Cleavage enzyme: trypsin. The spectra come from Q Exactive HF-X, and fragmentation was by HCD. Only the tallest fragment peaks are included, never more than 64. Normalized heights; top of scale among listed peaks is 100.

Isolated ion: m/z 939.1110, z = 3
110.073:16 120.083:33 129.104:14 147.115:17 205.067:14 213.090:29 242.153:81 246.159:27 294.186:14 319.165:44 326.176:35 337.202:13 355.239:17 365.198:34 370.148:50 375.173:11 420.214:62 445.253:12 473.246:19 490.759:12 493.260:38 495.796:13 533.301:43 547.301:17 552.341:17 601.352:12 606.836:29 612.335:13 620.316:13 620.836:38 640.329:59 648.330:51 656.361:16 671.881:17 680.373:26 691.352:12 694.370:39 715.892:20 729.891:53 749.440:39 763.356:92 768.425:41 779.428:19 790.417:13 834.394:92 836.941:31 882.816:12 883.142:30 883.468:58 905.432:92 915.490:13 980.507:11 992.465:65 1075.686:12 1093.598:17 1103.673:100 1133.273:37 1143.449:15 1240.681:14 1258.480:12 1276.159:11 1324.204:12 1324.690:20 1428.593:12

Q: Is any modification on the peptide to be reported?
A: Yes, it carries trioxidation on C16.

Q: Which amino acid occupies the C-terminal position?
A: Residue: lysine (K).

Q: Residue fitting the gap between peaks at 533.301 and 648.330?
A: The gap comes to 115.029. The residue that fits is aspartate (D), residue mass 115.027.

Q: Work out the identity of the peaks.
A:
- 147.115: y_1 +K
- 319.165: y_3 +GD
- 420.214: y_4 +T
- 533.301: y_5 +L
- 648.330: y_6 +D
- 763.356: y_7 +D
- 834.394: y_8 +A
- 905.432: y_9 +A
- 992.465: y_10 +S
- 1258.480: y_12 +DC[Trioxidation]
- 1428.593: y_14 +AV
- 365.198: b_4
- 493.260: b_5 +Q
- 640.329: b_6 +F
- 768.425: b_7 +K
- 980.507: b_9 +PD
- 490.759: b_9^2+
- 1093.598: b_10 +L
- 547.301: b_10^2+
- 620.836: b_11^2+ +F
- 694.370: b_12^2+ +F
- 729.891: b_13^2+ +A
- 779.428: b_14^2+ +V
- 836.941: b_15^2+ +D
- 129.104: y_1-H2O
- 337.202: a_4
- 612.335: a_6
- 213.090: PD internal
- 326.176: PDL internal
- 473.246: PDLF internal
- 620.316: PDLFF internal
- 691.352: PDLFFA internal
- 110.073: imm H
- 120.083: imm F

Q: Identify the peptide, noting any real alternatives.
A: {"GAVHQFKPDLFFAVDC[Trioxidation]SAADDLTGDK": 0.90}

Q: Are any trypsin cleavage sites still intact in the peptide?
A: No.

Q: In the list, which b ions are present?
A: b4, b5, b6, b7, b9, b10, b11, b12, b13, b14 and b15.